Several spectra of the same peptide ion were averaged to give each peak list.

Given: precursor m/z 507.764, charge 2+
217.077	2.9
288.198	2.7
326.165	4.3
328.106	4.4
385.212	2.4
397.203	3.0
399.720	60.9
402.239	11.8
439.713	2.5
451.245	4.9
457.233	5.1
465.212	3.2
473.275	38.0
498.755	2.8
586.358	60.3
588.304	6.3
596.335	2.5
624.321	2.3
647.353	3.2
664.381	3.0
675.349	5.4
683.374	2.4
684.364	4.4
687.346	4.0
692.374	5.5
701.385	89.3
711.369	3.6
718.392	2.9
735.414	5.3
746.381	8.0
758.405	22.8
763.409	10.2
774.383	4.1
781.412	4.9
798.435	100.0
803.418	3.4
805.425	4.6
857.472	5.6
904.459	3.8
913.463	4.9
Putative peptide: TDPDLANLR
Estimated confidence: 99%
Monoisotopic mass: 1013.5142 Da
Intensity explained: 78%
Cleavages seen: 7 of 8
Order taken from the database: L8-R9
Ions assigned: 288.198 y2, 402.239 y3, 473.275 y4, 586.358 y5, 701.385 y6, 798.435 y7, 399.720 y7++, 913.463 y8, 457.233 y8++, 217.077 b2, 385.212 y3-NH3, 683.374 y6-H2O, 684.364 y6-NH3, 781.412 y7-NH3, 498.755 parent-H2O++, 326.165 int PDL, 328.106 int DPD, 397.203 int PDLA, 624.321 int PDLANL

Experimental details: Organism of origin: Zea mays. MS/MS fragmentation: CID.